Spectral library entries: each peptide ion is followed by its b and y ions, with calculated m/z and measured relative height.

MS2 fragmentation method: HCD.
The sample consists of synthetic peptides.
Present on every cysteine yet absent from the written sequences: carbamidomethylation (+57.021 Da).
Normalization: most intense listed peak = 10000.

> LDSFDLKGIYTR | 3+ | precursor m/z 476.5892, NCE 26
175.119 = 200 [y1]
229.118 = 2000 [b2]
276.167 = 100 [y2]
316.150 = 200 [b3]
369.219 = 500 [y6^2]
425.761 = 1500 [y7^2]
439.230 = 800 [y3]
463.219 = 200 [b4]
483.274 = 1100 [y8^2]
552.314 = 200 [y4]
556.809 = 1000 [y9^2]
578.246 = 300 [b5]
600.325 = 8101 [y10^2]
609.336 = 3701 [y5]
657.838 = 10000 [y11^2]
737.430 = 1400 [y6]
850.515 = 600 [y7]
876.446 = 100 [b8]
965.541 = 500 [y8]

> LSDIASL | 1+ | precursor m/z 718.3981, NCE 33
132.102 = 100 [y1]
201.123 = 2600 [b2]
219.134 = 700 [y2]
290.171 = 300 [y3]
316.150 = 10000 [b3]
429.234 = 900 [b4]
500.271 = 700 [b5]
587.304 = 300 [b6]

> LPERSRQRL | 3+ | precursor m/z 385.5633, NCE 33
288.203 = 294 [y2]
330.201 = 588 [y5^2]
370.214 = 294 [b6^2]
408.252 = 588 [y6^2]
416.262 = 588 [y3]
434.243 = 294 [b7^2]
472.773 = 882 [y7^2]
512.294 = 1176 [b8^2]
521.299 = 10000 [y8^2]

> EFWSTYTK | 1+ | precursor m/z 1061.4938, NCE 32
248.160 = 2300 [y2]
411.224 = 10000 [y3]
463.198 = 2800 [b3]
512.271 = 6201 [y4]
599.304 = 9902 [y5]
651.277 = 2700 [b5]
785.383 = 8198 [y6]
814.341 = 3701 [b6]
915.388 = 3601 [b7]

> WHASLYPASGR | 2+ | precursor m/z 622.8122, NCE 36
175.119 = 1000 [y1]
232.140 = 200 [y2]
319.172 = 100 [y3]
324.146 = 6401 [b2]
390.210 = 200 [y4]
395.183 = 1500 [b3]
482.215 = 200 [b4]
487.262 = 2900 [y5]
529.773 = 1100 [y10^2]
595.299 = 100 [b5]
650.326 = 1899 [y6]
763.410 = 1300 [y7]
850.442 = 4700 [y8]
921.479 = 10000 [y9]
1058.538 = 500 [y10]

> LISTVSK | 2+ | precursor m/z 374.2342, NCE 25
147.113 = 400 [y1]
227.175 = 1400 [b2]
234.145 = 1100 [y2]
333.213 = 300 [y3]
434.261 = 300 [y4]
521.293 = 10000 [y5]
634.377 = 2100 [y6]